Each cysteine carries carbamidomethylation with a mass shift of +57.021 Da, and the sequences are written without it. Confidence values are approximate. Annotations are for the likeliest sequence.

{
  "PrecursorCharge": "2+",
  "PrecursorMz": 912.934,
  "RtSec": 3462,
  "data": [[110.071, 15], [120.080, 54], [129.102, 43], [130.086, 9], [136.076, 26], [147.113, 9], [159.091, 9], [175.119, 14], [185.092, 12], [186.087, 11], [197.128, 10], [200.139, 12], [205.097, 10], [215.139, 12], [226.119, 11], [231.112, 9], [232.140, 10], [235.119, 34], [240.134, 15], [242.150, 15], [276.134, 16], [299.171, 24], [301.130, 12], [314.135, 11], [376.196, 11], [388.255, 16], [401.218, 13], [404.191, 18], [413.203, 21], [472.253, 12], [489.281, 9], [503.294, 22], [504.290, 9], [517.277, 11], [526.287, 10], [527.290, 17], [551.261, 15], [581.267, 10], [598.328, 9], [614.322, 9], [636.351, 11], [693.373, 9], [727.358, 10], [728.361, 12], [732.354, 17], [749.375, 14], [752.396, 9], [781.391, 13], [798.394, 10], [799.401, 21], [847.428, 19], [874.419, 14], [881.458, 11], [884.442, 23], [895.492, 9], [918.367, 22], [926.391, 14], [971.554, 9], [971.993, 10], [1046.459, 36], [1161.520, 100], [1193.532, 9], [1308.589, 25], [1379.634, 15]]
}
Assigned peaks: 847.43 = y7, 1161.52 = y10, 581.27 = y10^2, 1308.59 = y11, 1379.63 = y12, 242.15 = b3, 299.17 = b4, 517.28 = b6, 732.35 = y6-H2O, 1046.46 = y9-H2O, 489.28 = a6, 276.13 = int. GFA, 120.08 = F immonium
Candidates, best first:
1. GAIGFAFPGCPETFEKP, 0.90
Modified residues: only the fixed ones
Formula: C85H121N19O24S
Calculated mass: 1823.8553 Da
Bonds covered: 6 of 16
Specificity: one end was not made by the enzyme
Residues the ladder does not order: G1-I3, P8-C10, P11-P17

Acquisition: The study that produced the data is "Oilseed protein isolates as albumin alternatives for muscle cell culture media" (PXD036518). Digestion was done with trypsin. The instrument was Orbitrap Exploris 480, and the fragmentation method was HCD.